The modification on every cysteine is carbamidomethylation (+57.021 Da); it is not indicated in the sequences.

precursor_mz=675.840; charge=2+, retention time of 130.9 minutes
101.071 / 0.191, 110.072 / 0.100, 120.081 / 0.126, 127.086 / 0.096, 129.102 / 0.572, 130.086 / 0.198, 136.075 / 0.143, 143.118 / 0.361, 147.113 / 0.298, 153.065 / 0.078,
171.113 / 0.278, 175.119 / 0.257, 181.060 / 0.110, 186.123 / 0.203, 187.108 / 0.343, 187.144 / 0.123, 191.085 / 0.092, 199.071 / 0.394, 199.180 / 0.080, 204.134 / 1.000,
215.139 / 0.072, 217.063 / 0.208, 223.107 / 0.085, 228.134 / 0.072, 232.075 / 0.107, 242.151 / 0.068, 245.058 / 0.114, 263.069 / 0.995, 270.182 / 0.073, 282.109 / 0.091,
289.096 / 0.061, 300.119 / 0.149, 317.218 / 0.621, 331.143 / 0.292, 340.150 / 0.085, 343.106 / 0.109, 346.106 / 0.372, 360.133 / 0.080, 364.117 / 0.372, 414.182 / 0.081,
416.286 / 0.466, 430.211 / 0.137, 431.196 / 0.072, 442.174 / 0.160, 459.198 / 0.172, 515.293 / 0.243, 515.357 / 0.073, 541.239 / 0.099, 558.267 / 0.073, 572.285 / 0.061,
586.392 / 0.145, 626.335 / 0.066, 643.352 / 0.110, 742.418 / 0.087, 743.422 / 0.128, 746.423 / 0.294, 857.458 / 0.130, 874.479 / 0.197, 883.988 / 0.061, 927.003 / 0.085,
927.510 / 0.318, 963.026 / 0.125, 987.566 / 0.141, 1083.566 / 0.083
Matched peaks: 147.11 is y1 +K, 204.13 is y2 +G, 317.22 is y3 +L, 416.29 is y4 +V, 515.36 is y5 +V, 586.39 is y6 +A, 746.42 is y7 +C, 874.48 is y8 +Q, 987.57 is y9 +L, 263.07 is b2 +M[Oxidation]D, 364.12 is b3 +T, 129.10 is y1-H2O, 130.09 is y1-NH3, 186.12 is y2-H2O, 187.11 is y2-NH3, 857.46 is y8-NH3, 199.07 is b2-CH4SO, 245.06 is b2-H2O, 300.12 is b3-CH4SO, 346.11 is b3-H2O, 143.12 is int. AV-CO, 171.11 is int. AV, 187.14 is int. TL-CO, 215.14 is int. TL, 232.08 is int. CA, 242.15 is int. LQ, 270.18 is int. AVV, 289.10 is int. QC, 331.14 is int. CAV, 360.13 is int. QCA, 430.21 is int. CAVV, 459.20 is int. QCAV, 101.07 is Imm-Q
Ranking:
* M[Oxidation]DTLQCAVVLGK - very strong
Formula: C56H99N15O19S2
Share of listed intensity explained: 72%
Cleavages seen: 10 of 11
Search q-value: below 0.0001
Protein match: DegT/DnrJ/EryC1/StrS aminotransferase family protein (L490_5011, A0ABR4RGA7)
Position in protein: 229-240
Species: Bordetella bronchiseptica
Order not shown by the fragments: M1-D2

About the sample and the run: The analysed material came from Bordetella bronchiseptica. Recorded for this sample: material: cells; medium: Stainer-Scholte medium. Cleavage enzyme: trypsin. Data were collected on Q Exactive.